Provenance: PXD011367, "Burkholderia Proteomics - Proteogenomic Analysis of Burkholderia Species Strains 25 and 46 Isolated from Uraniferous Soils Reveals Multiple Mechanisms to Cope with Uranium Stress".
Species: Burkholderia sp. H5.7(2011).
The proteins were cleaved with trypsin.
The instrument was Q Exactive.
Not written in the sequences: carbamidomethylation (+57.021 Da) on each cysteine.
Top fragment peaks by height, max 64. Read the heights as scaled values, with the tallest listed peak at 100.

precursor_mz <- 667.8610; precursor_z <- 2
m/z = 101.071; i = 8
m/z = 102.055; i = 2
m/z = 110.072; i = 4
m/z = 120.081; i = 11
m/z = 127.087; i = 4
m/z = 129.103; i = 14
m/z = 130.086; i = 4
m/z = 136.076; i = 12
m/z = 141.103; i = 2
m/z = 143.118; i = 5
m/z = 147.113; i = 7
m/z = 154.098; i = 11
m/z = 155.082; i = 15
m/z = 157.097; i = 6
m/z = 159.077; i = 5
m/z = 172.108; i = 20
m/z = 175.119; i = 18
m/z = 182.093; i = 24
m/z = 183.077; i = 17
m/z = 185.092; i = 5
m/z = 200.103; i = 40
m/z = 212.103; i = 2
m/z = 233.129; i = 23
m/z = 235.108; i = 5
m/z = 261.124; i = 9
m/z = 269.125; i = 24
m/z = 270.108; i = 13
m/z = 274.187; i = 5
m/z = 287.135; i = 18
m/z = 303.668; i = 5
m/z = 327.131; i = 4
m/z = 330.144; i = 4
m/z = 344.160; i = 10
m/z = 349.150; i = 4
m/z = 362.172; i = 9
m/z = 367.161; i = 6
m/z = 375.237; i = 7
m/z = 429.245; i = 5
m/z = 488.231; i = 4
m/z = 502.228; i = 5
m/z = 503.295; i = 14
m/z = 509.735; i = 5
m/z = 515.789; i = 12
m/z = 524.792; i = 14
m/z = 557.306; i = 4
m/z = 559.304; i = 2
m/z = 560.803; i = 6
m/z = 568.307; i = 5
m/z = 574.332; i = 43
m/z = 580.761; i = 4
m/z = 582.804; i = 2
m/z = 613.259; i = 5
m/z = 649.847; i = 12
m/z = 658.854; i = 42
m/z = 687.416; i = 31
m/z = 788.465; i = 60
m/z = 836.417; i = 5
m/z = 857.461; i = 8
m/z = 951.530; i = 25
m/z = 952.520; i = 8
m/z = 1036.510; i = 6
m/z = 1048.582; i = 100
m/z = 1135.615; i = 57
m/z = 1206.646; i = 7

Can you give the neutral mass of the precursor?
It is 1333.707 Da, since (m/z − 1.00728) × 2 gives that value.

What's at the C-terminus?
Arginine, symbol R.

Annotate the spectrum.
175.119 -> y1; 274.187 -> y2; 375.237 -> y3; 503.295 -> y4; 574.332 -> y5; 687.416 -> y6; 788.465 -> y7; 951.530 -> y8; 1048.582 -> y9; 524.792 -> y9(2+); 1135.615 -> y10; 568.307 -> y10(2+); 1206.646 -> y11; 200.103 -> b2; 287.135 -> b3; 557.306 -> y5-NH3; 515.789 -> y9-H2O(2+); 559.304 -> y10-H2O(2+); 182.093 -> b2-H2O; 183.077 -> b2-NH3; 269.125 -> b3-H2O; 270.108 -> b3-NH3; 367.161 -> b4-NH3; 101.071 -> a1; 172.108 -> a2; 658.854 -> p-H2O(2+); 157.097 -> internal SP-CO; 159.077 -> internal AS; 185.092 -> internal SP; 233.129 -> internal PY-CO; 261.124 -> internal PY; 344.160 -> internal PYT-H2O; 362.172 -> internal PYT; 136.076 -> immonium Y

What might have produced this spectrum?
  QASPYTLAQTVR, near certain

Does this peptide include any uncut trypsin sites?
The peptide contains none.

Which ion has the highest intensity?
The peak at m/z 1048.582 comes from y9, that is, the last 9 residues (PYTLAQTVR), charge 1+.